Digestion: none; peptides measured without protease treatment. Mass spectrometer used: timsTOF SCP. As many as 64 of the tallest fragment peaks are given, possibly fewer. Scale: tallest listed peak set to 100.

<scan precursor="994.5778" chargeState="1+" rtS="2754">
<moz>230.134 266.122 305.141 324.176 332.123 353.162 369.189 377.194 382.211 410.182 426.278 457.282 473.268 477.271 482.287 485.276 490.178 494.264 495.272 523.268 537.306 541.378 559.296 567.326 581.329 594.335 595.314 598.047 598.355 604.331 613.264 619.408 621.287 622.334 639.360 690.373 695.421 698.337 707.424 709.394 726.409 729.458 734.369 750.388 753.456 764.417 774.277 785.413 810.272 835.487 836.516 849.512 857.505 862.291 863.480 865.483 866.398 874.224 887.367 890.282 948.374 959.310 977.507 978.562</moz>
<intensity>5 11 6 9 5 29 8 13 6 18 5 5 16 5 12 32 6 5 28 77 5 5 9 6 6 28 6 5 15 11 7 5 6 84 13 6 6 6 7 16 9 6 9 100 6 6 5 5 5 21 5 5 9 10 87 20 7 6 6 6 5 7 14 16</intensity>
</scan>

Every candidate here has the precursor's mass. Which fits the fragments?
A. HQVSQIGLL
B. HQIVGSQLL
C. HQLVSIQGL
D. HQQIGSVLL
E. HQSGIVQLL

E = HQSGIVQLL. Matched b and y ions stand at 5 for A, 6 for B, 4 for C, 5 for D and 9 for E.

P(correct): 0.99
Ion assignments: b7 at 750.388 | b8 at 863.480 | b6 at 622.334 | b5 at 523.268 | b3 at 353.162 | a5 at 495.272 | a6 at 594.335 | a8 at 835.487 | b4 at 410.182 | b6-H2O at 604.331 | b2 at 266.122 | y8 at 857.505 | y7 at 729.458